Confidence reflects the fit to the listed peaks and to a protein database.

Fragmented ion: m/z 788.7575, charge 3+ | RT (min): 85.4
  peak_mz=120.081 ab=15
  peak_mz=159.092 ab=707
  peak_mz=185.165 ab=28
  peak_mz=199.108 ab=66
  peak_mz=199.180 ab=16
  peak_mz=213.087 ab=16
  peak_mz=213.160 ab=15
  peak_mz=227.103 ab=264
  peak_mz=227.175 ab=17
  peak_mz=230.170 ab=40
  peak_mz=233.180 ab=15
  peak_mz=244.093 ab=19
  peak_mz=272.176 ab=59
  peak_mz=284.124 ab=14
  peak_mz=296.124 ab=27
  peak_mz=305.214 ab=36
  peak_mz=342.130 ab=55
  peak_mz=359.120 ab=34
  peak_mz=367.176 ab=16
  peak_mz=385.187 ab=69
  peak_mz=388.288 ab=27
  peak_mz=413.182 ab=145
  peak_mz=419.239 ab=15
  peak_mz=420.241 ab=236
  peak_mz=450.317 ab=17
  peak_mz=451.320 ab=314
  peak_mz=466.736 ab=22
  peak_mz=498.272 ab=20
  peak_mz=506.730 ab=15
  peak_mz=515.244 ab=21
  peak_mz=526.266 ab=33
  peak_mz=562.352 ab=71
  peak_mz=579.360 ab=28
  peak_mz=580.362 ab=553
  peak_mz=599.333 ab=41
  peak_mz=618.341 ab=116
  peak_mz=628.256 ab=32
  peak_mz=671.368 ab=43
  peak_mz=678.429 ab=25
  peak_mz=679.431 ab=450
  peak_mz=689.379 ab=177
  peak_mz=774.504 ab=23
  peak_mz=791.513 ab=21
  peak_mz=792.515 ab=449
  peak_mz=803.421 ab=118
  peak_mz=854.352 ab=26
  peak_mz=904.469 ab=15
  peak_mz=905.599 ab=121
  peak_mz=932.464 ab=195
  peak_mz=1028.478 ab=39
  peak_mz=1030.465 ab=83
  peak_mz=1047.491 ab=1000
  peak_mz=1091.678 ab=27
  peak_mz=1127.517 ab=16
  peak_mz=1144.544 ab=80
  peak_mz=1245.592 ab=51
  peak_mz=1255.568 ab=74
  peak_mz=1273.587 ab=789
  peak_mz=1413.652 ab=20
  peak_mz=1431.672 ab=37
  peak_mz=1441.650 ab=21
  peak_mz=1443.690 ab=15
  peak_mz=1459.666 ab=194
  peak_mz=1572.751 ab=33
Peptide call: [TMTpro]-DPTANEDPEWILVEK[TMTpro] (secure, 99%)
Calculated mass: 2363.2506 Da; Mass error: +0.0 ppm; Explained intensity: 92%; Bond coverage: 13 of 14; Protein match: Reticulocalbin-2 (Rcn2, Q62703); Protein's organism: Rattus norvegicus; Precursor neutral mass: 2363.251 Da
Marked peaks:
- imm W, 159.092
- int. LV-CO, 185.165
- int. PT, 199.108
- int. IL-CO, 199.180
- int. DP, 213.087
- int. LV, 213.160
- int. PE, 227.103
- int. IL, 227.175
- int. NE, 244.093
- intact tag, 305.214
- int. EDP, 342.130
- int. NED, 359.120
- int. PEW, 413.182
- b1, 420.241
- y1, 451.320
- int. PEWI, 526.266
- y2-H2O, 562.352
- y2, 580.362
- b3, 618.341
- int. PTANED, 628.256
- b4-H2O, 671.368
- y3, 679.431
- b4, 689.379
- y4-H2O, 774.504
- y4, 792.515
- b5, 803.421
- a6, 904.469
- y5, 905.599
- b6, 932.464
- b7-NH3, 1030.465
- b7, 1047.491
- y6, 1091.678
- b8-NH3, 1127.517
- b8, 1144.544
- a9, 1245.592
- b9-H2O, 1255.568
- b9, 1273.587
- a10, 1431.672
- b10-H2O, 1441.650
- b10, 1459.666
- b11, 1572.751

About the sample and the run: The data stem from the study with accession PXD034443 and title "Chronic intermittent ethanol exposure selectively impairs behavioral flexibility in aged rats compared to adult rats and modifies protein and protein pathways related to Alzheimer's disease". The specimen is from Rattus norvegicus. Experimental condition: material: hippocampus; time: young adult (8 weeks old at start); tmt mix: ethanol gavage and water gavage rats; fraction: 15. Proteins were cut into peptides with trypsin. What were the spectra measured on? Q Exactive HF.